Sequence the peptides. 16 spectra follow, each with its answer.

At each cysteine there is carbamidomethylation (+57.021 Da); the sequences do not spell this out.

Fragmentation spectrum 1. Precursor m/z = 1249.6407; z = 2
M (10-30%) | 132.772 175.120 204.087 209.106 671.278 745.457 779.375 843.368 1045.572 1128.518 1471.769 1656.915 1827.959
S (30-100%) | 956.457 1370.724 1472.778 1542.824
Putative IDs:
* AHTDM[Oxidation]VTAIATPIDNADIIVSASR (fairly high, 90%)
Modifications: oxidation on M5
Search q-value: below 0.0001
Protein: Small ribosomal subunit protein RACK1z (RACK1A, O24456)
Position in protein: 13-36
Observed mass: 2497.267 Da
Order not shown by the fragments: A1-H2, T3-V6, T7-A8, P12-D14, N15-D17, I18-S23
Fragment ions: 175.12 -> y1 | 745.46 -> y7 | 1045.57 -> y10 | 1370.72 -> y13 | 1471.77 -> y14 | 1542.82 -> y15 | 1827.96 -> y18 | 209.11 -> b2 | 671.28 -> b6 | 843.37 -> b8 | 956.46 -> b9 | 1128.52 -> b11 | 1472.78 -> y14 isotope

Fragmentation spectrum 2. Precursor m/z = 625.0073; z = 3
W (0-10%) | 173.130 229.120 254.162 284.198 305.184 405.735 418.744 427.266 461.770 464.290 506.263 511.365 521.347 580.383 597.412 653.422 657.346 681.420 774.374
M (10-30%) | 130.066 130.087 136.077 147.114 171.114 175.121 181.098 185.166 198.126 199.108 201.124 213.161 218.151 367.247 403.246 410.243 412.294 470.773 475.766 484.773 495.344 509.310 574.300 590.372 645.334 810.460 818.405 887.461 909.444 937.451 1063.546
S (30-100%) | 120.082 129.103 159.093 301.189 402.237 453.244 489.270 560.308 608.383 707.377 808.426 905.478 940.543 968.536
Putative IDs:
* RPIKWESAPTFASPSAK (high, 99%)
Modifications: none
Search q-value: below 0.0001
Observed mass: 1872.000 Da
Order not shown by the fragments: R1-P2, S7-A8
Fragment ions: 147.11 -> y1 | 218.15 -> y2 | 305.18 -> y3 | 402.24 -> y4 | 489.27 -> y5 | 560.31 -> y6 | 707.38 -> y7 | 808.43 -> y8 | 905.48 -> y9 | 453.24 -> y9 2+ | 1063.55 -> y11 | 254.16 -> b2 | 367.25 -> b3 | 495.34 -> b4 | 681.42 -> b5 | 810.46 -> b6 | 405.74 -> b6 2+ | 968.54 -> b8 | 484.77 -> b8 2+ | 129.10 -> y1-H2O | 130.09 -> y1-NH3 | 201.12 -> y2-NH3 | 887.46 -> y9-H2O | 175.12 -> b3-H2O 2+ | 475.77 -> b8-H2O 2+ | 940.54 -> a8 | 171.11 -> internal PT-CO | 181.10 -> internal PT-H2O | 199.11 -> internal PT | 120.08 -> imm F | 159.09 -> imm W

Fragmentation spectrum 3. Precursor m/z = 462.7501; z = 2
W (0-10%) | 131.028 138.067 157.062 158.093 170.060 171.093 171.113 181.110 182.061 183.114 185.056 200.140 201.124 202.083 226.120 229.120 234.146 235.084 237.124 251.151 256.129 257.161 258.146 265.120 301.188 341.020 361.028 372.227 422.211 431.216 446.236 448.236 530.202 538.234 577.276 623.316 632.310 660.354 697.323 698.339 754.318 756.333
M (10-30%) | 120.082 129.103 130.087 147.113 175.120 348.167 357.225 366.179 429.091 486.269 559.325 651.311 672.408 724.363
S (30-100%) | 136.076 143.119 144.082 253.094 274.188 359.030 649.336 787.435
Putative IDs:
* HDIIGDVR (high, 99%)
Modifications: none
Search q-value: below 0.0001
Observed mass: 923.486 Da
Order not shown by the fragments: G5-D6
Fragment ions: 175.12 -> y1 | 274.19 -> y2 | 446.24 -> y4 | 559.33 -> y5 | 672.41 -> y6 | 787.44 -> y7 | 253.09 -> b2 | 366.18 -> b3 | 651.31 -> b6 | 158.09 -> y1-NH3 | 257.16 -> y2-NH3 | 235.08 -> b2-H2O | 348.17 -> b3-H2O | 623.32 -> a6

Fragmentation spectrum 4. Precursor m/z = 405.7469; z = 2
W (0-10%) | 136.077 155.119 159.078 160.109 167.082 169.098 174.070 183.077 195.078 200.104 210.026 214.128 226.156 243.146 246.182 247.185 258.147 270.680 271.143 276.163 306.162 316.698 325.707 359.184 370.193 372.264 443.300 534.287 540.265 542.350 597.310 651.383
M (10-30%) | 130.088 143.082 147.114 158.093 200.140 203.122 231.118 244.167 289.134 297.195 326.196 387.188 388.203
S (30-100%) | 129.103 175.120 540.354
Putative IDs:
* AAQPAKPK (high, 99%)
Modifications: none
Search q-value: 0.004
Protein: Probable elongation factor 1-gamma 1 (At1g09640, O04487)
Position in protein: 220-227
Observed mass: 809.479 Da
Order not shown by the fragments: none
Fragment ions: 147.11 -> y1 | 244.17 -> y2 | 372.26 -> y3 | 443.30 -> y4 | 540.35 -> y5 | 270.68 -> y5 2+ | 143.08 -> b2 | 271.14 -> b3 | 129.10 -> y1-H2O | 130.09 -> y1-NH3 | 226.16 -> y2-H2O | 651.38 -> y6-NH3 | 326.20 -> y6-NH3 2+ | 243.15 -> a3 | 297.20 -> internal PAK

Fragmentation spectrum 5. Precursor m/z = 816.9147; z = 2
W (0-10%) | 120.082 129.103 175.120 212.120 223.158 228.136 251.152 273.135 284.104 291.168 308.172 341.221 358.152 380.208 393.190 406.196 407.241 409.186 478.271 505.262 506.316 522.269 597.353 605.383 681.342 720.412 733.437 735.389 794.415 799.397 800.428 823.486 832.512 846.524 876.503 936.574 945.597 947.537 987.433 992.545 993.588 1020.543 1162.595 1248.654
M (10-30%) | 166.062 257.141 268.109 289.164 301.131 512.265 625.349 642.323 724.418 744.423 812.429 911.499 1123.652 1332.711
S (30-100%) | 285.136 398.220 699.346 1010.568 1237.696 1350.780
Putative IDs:
* YHGLGNDFILVDNR (fairly high, 90%)
Modifications: none
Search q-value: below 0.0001
Observed mass: 1631.815 Da
Order not shown by the fragments: G5-D7, F8-D12
Fragment ions: 175.12 -> y1 | 289.16 -> y2 | 876.50 -> y7 | 1162.60 -> y10 | 1332.71 -> y12 | 735.39 -> y13 2+ | 301.13 -> b2 | 358.15 -> b3 | 273.14 -> a2 | 120.08 -> imm F

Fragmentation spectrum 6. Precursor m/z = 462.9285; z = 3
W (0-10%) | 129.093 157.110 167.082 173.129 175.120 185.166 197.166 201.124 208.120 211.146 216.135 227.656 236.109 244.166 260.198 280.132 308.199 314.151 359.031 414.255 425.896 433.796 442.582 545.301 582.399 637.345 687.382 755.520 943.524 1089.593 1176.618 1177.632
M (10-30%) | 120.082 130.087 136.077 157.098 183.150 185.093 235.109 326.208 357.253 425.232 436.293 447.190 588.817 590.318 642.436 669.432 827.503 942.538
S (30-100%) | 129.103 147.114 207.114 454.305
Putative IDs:
* LPSFDGTSKPPLK (high, 99%)
Modifications: none
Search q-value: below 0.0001
Protein: Uridylate kinase PUMPKIN, chloroplastic (PUMPKIN, Q9LSA9)
Position in protein: 83-95
Observed mass: 1385.764 Da
Order not shown by the fragments: G6-T7
Fragment ions: 147.11 -> y1 | 260.20 -> y2 | 357.25 -> y3 | 454.31 -> y4 | 227.66 -> y4 2+ | 582.40 -> y5 | 669.43 -> y6 | 827.50 -> y8 | 414.26 -> y8 2+ | 942.54 -> y9 | 1089.59 -> y10 | 545.30 -> y10 2+ | 1176.62 -> y11 | 588.82 -> y11 2+ | 637.35 -> y12 2+ | 425.23 -> y12 3+ | 211.15 -> b2 | 129.10 -> y1-H2O | 130.09 -> y1-NH3 | 436.29 -> y4-H2O | 326.21 -> y6-H2O 2+ | 183.15 -> a2 | 157.10 -> internal PS-CO | 167.08 -> internal PS-H2O | 185.09 -> internal PS | 207.11 -> internal SF-CO | 216.14 -> internal SK | 235.11 -> internal SF | 308.20 -> internal PPL | 447.19 -> internal PSFD | 120.08 -> imm F | 208.12 -> internal SF-CO isotope

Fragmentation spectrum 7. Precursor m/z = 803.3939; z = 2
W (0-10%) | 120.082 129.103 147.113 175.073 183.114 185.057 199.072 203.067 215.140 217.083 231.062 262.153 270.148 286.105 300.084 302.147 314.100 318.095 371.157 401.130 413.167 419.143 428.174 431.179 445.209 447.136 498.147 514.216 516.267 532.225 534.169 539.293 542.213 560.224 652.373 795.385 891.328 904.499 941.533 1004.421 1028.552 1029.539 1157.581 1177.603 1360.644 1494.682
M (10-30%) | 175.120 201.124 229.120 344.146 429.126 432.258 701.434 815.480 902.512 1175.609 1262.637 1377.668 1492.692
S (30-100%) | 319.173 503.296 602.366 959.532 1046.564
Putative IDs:
* IDDSESGSNVVALGSR (high, 99%)
Modifications: none
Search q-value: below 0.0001
Observed mass: 1604.773 Da
Order not shown by the fragments: none
Fragment ions: 175.12 -> y1 | 262.15 -> y2 | 319.17 -> y3 | 432.26 -> y4 | 503.30 -> y5 | 602.37 -> y6 | 701.43 -> y7 | 815.48 -> y8 | 902.51 -> y9 | 959.53 -> y10 | 1046.56 -> y11 | 1175.61 -> y12 | 1262.64 -> y13 | 1377.67 -> y14 | 1492.69 -> y15 | 229.12 -> b2 | 344.15 -> b3 | 431.18 -> b4 | 560.22 -> b5 | 1004.42 -> b10 | 302.15 -> y3-NH3 | 1028.55 -> y11-H2O | 1029.54 -> y11-NH3 | 1360.64 -> y14-NH3 | 413.17 -> b4-H2O | 542.21 -> b5-H2O | 201.12 -> a2 | 532.23 -> a5 | 175.07 -> internal DS-CO | 185.06 -> internal DS-H2O | 199.07 -> internal SE-H2O | 203.07 -> internal DS | 217.08 -> internal SE | 231.06 -> internal DD | 300.08 -> internal DDS-H2O | 318.10 -> internal DDS | 419.14 -> internal DSES | 447.14 -> internal DDSE

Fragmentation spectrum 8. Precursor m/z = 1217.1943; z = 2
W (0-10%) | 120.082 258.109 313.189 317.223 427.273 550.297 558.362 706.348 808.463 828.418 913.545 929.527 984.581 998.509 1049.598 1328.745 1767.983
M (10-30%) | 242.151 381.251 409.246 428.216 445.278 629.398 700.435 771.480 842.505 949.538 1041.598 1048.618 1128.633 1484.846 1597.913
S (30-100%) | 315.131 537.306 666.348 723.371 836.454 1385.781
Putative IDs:
* [Gln->pyro-Glu]-QLALQEGLLVGISSGAAAAAAIQVAK (high, 99%)
Modifications: cyclisation to pyroglutamate on the N-terminus
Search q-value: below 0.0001
Protein: Cysteine synthase, chloroplastic/chromoplastic (OASB, P47999)
Position in protein: 327-352
Observed mass: 2432.374 Da
Order not shown by the fragments: Q1-L4, I12-S13, V24-K26
Fragment ions: 317.22 -> y3 | 445.28 -> y4 | 558.36 -> y5 | 629.40 -> y6 | 700.44 -> y7 | 771.48 -> y8 | 842.51 -> y9 | 913.55 -> y10 | 984.58 -> y11 | 1041.60 -> y12 | 1128.63 -> y13 | 1328.75 -> y15 | 1385.78 -> y16 | 1484.85 -> y17 | 1597.91 -> y18 | 409.25 -> b4 | 537.31 -> b5 | 666.35 -> b6 | 723.37 -> b7 | 836.45 -> b8 | 949.54 -> b9 | 1048.62 -> b10 | 706.35 -> b7-NH3 | 381.25 -> a4 | 808.46 -> a8 | 242.15 -> internal LQ | 258.11 -> internal QE | 313.19 -> internal ALQ | 315.13 -> internal QEG | 428.22 -> internal LQEG

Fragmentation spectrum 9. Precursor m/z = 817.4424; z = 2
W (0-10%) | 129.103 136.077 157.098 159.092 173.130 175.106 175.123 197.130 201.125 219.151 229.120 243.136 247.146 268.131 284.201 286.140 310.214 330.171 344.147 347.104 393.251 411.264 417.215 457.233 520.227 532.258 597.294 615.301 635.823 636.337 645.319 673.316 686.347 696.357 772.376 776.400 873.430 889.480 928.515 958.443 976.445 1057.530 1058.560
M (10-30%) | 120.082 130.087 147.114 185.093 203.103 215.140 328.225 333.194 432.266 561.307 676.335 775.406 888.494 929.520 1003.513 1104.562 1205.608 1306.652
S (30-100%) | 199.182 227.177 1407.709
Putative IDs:
* LITTTTDLVDEVWK (high, 99%)
Modifications: none
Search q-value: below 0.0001
Protein: Aminopeptidase P1 (APP1, F4JQH3)
Position in protein: 133-146
Observed mass: 1632.870 Da
Order not shown by the fragments: none
Fragment ions: 147.11 -> y1 | 333.19 -> y2 | 432.27 -> y3 | 561.31 -> y4 | 676.34 -> y5 | 775.41 -> y6 | 888.49 -> y7 | 1003.51 -> y8 | 1104.56 -> y9 | 1205.61 -> y10 | 1306.65 -> y11 | 1407.71 -> y12 | 227.18 -> b2 | 328.23 -> b3 | 129.10 -> y1-H2O | 130.09 -> y1-NH3 | 645.32 -> y11-NH3 2+ | 310.21 -> b3-H2O | 411.26 -> b4-H2O | 199.18 -> a2 | 185.09 -> internal TT-H2O | 197.13 -> internal IT-H2O | 201.13 -> internal DL-CO | 203.10 -> internal TT | 215.14 -> internal IT | 229.12 -> internal DL | 330.17 -> internal TDL | 344.15 -> internal VDE | 457.23 -> internal LVDE | 159.09 -> imm W

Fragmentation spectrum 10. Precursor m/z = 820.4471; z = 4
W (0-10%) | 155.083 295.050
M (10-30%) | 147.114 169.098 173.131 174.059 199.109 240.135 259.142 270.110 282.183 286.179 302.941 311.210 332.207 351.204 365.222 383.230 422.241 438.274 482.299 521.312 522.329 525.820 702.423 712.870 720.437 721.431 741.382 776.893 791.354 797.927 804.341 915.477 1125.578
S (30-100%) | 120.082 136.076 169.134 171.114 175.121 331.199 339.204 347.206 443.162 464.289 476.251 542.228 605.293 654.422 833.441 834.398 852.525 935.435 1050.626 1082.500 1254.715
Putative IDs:
* LVGFHGKEDAAIDALGAYFGPVPTPTPLIPSK (fairly high, 90%)
Modifications: none
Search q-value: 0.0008
Observed mass: 3277.759 Da
Order not shown by the fragments: L1-A11, I12-A14, L15-G16, Y18-V22, P23-T24, P25-T26, P27-I29, P30-S31
Fragment ions: 147.11 -> y1 | 331.20 -> y3 | 654.42 -> y6 | 852.53 -> y8 | 1050.63 -> y10 | 525.82 -> y10 2+ | 1125.58 -> b11 | 712.87 -> b14 2+ | 797.93 -> b16 2+ | 833.44 -> b17 2+ | 721.43 -> b7-H2O | 351.20 -> internal GPVP | 522.33 -> internal PTPLI | 120.08 -> imm F | 136.08 -> imm Y

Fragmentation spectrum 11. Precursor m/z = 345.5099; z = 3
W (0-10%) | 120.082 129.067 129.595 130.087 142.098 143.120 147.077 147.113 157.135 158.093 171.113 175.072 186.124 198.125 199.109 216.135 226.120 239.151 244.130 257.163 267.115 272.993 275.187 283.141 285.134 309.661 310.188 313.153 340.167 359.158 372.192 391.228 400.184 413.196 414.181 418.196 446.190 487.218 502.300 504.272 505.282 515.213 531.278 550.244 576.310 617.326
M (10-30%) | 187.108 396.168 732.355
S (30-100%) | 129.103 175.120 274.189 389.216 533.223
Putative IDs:
* SSKDDIDVR (high, 99%)
Modifications: none
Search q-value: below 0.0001
Observed mass: 1033.508 Da
Order not shown by the fragments: none
Fragment ions: 175.12 -> y1 | 274.19 -> y2 | 389.22 -> y3 | 502.30 -> y4 | 617.33 -> y5 | 732.36 -> y6 | 175.07 -> b2 | 418.20 -> b4 | 533.22 -> b5 | 267.12 -> b5 2+ | 158.09 -> y1-NH3 | 257.16 -> y2-NH3 | 372.19 -> y3-NH3 | 400.18 -> b4-H2O | 515.21 -> b5-H2O | 147.08 -> a2 | 198.13 -> internal SK-H2O | 216.14 -> internal SK | 244.13 -> internal KD | 359.16 -> internal KDD | 446.19 -> internal SKDD

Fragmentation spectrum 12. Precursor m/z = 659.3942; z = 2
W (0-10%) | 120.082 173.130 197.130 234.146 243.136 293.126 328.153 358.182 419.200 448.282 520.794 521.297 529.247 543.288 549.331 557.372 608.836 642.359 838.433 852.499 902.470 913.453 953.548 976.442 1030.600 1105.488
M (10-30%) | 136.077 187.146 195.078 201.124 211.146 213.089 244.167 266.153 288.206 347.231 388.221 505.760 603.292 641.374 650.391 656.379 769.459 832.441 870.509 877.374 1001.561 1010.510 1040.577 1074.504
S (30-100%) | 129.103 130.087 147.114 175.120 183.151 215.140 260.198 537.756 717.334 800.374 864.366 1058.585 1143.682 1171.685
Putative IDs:
* KREEILTTSLK (high, 99%)
Modifications: none
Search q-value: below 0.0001
Observed mass: 1316.774 Da
Order not shown by the fragments: K1-E4
Fragment ions: 147.11 -> y1 | 260.20 -> y2 | 347.23 -> y3 | 448.28 -> y4 | 549.33 -> y5 | 543.29 -> b4 | 656.38 -> b5 | 769.46 -> b6 | 870.51 -> b7 | 1058.59 -> b9 | 1171.69 -> b10 | 129.10 -> y1-H2O | 130.09 -> y1-NH3 | 852.50 -> b7-H2O | 953.55 -> b8-H2O | 1040.58 -> b9-H2O | 520.79 -> b9-H2O 2+ | 1030.60 -> a9 | 1143.68 -> a10 | 650.39 -> precursor-H2O 2+ | 521.30 -> b9-H2O 2+ isotope

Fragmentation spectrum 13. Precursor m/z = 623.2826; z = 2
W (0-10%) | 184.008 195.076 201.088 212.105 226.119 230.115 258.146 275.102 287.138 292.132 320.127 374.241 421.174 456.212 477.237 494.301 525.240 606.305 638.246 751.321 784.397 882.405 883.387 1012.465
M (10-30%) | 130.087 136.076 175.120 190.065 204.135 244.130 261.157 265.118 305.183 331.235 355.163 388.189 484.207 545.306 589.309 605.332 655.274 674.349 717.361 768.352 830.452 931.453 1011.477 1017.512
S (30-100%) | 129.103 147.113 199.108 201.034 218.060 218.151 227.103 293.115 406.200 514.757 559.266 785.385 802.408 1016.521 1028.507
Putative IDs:
* GCPEQEGNLNK (high, 99%)
Modifications: only the fixed ones
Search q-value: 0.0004
Observed mass: 1244.551 Da
Order not shown by the fragments: G1-C2, G7-N8
Fragment ions: 147.11 -> y1 | 261.16 -> y2 | 374.24 -> y3 | 545.31 -> y5 | 674.35 -> y6 | 802.41 -> y7 | 931.45 -> y8 | 1028.51 -> y9 | 514.76 -> y9 2+ | 218.06 -> b2 | 129.10 -> y1-H2O | 130.09 -> y1-NH3 | 244.13 -> y2-NH3 | 784.40 -> y7-H2O | 785.39 -> y7-NH3 | 1011.48 -> y9-NH3 | 190.07 -> a2 | 355.16 -> internal PEQ | 484.21 -> internal PEQE | 655.27 -> internal PEQEGN

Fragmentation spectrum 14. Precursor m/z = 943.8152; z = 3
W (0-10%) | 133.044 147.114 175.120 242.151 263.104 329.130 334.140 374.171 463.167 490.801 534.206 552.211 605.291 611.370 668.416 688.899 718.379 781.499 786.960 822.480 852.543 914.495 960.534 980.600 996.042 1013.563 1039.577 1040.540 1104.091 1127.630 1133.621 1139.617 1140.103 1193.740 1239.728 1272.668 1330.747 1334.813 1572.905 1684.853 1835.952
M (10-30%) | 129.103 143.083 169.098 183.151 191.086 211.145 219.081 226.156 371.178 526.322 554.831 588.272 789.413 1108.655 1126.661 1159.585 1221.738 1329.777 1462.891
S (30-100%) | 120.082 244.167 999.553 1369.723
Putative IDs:
* SMFDAAESAFEAPVHILVNSAGILDPK (high, 99%)
Modifications: none
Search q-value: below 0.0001
Observed mass: 2828.424 Da
Order not shown by the fragments: S1-M2, F3-A5, F10-E11, P13-V14, N19-D25
Fragment ions: 147.11 -> y1 | 244.17 -> y2 | 914.50 -> y9 | 1013.56 -> y10 | 1126.66 -> y11 | 1239.73 -> y12 | 688.90 -> y13 2+ | 1572.91 -> y15 | 786.96 -> y15 2+ | 822.48 -> y16 2+ | 960.53 -> y18 2+ | 996.04 -> y19 2+ | 1039.58 -> y20 2+ | 1104.09 -> y21 2+ | 1139.62 -> y22 2+ | 219.08 -> b2 | 552.21 -> b5 | 129.10 -> y1-H2O | 226.16 -> y2-H2O | 1108.66 -> y11-H2O | 554.83 -> y11-H2O 2+ | 1221.74 -> y12-H2O | 611.37 -> y12-H2O 2+ | 463.17 -> b4-H2O | 534.21 -> b5-H2O | 191.09 -> a2 | 143.08 -> internal AA | 169.10 -> internal AP | 242.15 -> internal AGI | 263.10 -> internal FD | 334.14 -> internal FDA | 120.08 -> imm F

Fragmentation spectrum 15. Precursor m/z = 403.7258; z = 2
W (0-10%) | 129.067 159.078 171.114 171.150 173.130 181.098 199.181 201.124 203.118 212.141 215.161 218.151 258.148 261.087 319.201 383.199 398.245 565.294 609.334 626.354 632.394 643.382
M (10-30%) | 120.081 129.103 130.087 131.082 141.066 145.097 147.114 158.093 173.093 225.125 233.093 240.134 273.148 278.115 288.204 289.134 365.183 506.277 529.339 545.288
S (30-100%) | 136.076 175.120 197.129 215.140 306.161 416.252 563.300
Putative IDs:
* YNIPTAK (high, 99%)
Modifications: none
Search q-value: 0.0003
Observed mass: 805.437 Da
Order not shown by the fragments: none
Fragment ions: 147.11 -> y1 | 218.15 -> y2 | 319.20 -> y3 | 416.25 -> y4 | 529.34 -> y5 | 643.38 -> y6 | 278.12 -> b2 | 129.10 -> y1-H2O | 130.09 -> y1-NH3 | 201.12 -> y2-NH3 | 398.25 -> y4-H2O | 626.35 -> y6-NH3 | 261.09 -> b2-NH3 | 136.08 -> imm Y

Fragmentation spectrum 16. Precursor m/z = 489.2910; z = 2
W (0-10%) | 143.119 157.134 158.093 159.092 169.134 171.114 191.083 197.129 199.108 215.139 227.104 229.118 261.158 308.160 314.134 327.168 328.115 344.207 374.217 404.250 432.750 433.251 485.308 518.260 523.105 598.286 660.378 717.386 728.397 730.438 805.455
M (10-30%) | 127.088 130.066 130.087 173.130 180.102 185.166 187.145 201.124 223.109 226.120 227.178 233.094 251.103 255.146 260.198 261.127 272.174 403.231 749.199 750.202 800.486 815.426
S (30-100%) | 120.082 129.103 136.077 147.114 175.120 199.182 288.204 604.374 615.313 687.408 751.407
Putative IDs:
* IIM[Oxidation]ISGSIK (high, 99%)
Modifications: oxidation on M3
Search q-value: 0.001
Observed mass: 976.567 Da
Order not shown by the fragments: I4-S5, G6-S7
Fragment ions: 147.11 -> y1 | 260.20 -> y2 | 404.25 -> y4 | 604.37 -> y6 | 751.41 -> y7 | 432.75 -> y8 2+ | 227.18 -> b2 | 374.22 -> b3 | 129.10 -> y1-H2O | 130.09 -> y1-NH3 | 687.41 -> y7-CH4SO | 199.18 -> a2

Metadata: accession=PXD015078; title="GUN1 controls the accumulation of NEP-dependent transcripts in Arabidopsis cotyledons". Sampled organism(s): Arabidopsis thaliana. Soluble proteins from ground 6 DAS seedlings in HEPES buffer, short SDS-PAGE, in-gel trypsin digestion; nanoLC on a 40 cm C18 column, 60 min gradient, Q Exactive HF DDA (top 30). The proteins were cleaved with trypsin.